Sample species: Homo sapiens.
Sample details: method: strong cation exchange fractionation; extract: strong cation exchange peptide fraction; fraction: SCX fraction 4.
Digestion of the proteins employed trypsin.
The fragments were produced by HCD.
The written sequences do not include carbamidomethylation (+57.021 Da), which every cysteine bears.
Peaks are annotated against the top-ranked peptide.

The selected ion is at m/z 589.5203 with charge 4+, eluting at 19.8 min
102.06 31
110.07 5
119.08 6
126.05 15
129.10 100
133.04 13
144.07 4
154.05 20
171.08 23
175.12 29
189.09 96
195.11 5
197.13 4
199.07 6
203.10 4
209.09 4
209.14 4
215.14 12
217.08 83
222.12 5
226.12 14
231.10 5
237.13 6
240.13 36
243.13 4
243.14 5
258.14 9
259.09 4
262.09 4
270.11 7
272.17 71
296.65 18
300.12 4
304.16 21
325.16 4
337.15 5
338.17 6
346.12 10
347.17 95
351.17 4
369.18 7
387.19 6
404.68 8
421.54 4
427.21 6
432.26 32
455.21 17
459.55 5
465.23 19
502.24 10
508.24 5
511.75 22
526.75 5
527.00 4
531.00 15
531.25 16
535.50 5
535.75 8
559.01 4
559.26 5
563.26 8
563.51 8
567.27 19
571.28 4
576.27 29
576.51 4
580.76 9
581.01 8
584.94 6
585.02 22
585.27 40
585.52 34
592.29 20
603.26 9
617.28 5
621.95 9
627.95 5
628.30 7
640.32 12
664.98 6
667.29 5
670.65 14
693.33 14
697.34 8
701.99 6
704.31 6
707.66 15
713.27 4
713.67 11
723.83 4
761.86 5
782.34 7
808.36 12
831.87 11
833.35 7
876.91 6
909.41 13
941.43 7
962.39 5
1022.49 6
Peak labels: 175.12: y1, 304.16: y2, 432.26: y3, 592.29: y4, 296.65: y4++, 693.33: y5, 347.17: y5++, 808.36: y6, 404.68: y6++, 909.41: y7, 455.21: y7++, 1022.49: y8, 511.75: y8++, 576.27: y9++, 640.32: y10++, 427.21: y10+++, 697.34: y11++, 465.23: y11+++, 761.86: y12++, 508.24: y12+++, 876.91: y14++, 584.94: y14+++, 941.43: y15++, 627.95: y15+++, 670.65: y16+++, 713.67: y17+++, 535.50: y17++++, 217.08: b2, 346.12: b3, 603.26: b5, 704.31: b6, 833.35: b7, 962.39: b8, 667.29: b11++, 723.83: b12++, 831.87: b14++, 338.17: y5-H2O++, 567.27: y9-H2O++, 199.07: b2-H2O, 189.09: a2, 585.02: precursor-H2O++++, 585.27: precursor-NH3++++, 197.13: int LT-H2O, 203.10: int ET-CO, 215.14: int LT, 231.10: int ET, 240.13: int EK-H2O, 243.13: int EL, 243.14: int NK, 258.14: int EK, 259.09: int EE, 262.09: int TC, 369.18: int EEK-H2O, 387.19: int EEK, 102.06: Imm-E, 133.04: Imm-C(cam), 535.75: y17++++ iso1, 585.52: precursor-NH3++++ iso1
Candidates, best first:
1. SEEKETEENKELTDTCKER: 0.99
Mass error: -1.0 ppm
Matched intensity: 67%
From protein: SWI/SNF complex subunit SMARCC1 (SMARCC1, Q92922)
Precursor neutral mass: 2354.052 Da
Order taken from the database: S1-E2